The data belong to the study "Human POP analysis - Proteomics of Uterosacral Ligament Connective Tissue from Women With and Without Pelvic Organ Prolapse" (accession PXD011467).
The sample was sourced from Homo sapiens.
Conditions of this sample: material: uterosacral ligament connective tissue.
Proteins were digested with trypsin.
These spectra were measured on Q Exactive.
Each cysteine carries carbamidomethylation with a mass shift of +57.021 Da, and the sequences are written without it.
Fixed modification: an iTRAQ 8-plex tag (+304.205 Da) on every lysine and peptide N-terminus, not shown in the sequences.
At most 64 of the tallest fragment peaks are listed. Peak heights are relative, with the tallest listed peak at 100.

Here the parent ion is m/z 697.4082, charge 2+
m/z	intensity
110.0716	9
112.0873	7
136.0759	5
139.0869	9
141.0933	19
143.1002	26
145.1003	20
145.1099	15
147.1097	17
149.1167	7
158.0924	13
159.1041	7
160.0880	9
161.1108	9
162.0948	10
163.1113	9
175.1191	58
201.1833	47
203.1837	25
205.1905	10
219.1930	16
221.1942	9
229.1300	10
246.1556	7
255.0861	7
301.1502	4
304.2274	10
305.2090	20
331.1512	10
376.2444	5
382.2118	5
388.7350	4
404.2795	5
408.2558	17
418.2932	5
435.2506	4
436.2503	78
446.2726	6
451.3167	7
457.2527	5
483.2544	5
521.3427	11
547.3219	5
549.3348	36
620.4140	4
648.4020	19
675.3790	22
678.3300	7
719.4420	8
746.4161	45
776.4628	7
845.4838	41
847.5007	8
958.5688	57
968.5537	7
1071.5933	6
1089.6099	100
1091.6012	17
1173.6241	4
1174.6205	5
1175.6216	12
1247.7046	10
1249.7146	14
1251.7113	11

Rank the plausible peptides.
MLVAGATSIAR 99%

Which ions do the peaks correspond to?
175.12 (y1 +R) | 246.16 (y2 +A) | 446.27 (y4 +SI) | 547.32 (y5 +T) | 675.38 (y7 +GA) | 746.42 (y8 +A) | 845.48 (y9 +V) | 958.57 (y10 +L) | 436.25 (b1 +M) | 549.33 (b2 +L) | 648.40 (b3 +V) | 719.44 (b4 +A) | 776.46 (b5 +G) | 847.50 (b6 +A) | 158.09 (y1-NH3) | 229.13 (y2-NH3) | 408.26 (a1) | 521.34 (a2) | 620.41 (a3) | 301.15 (int AGAT) | 112.09 (imm(R-NH3))

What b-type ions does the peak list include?
b1, b2, b3, b4, b5 and b6.

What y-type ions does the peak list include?
y1, y2, y4, y5, y7, y8, y9 and y10.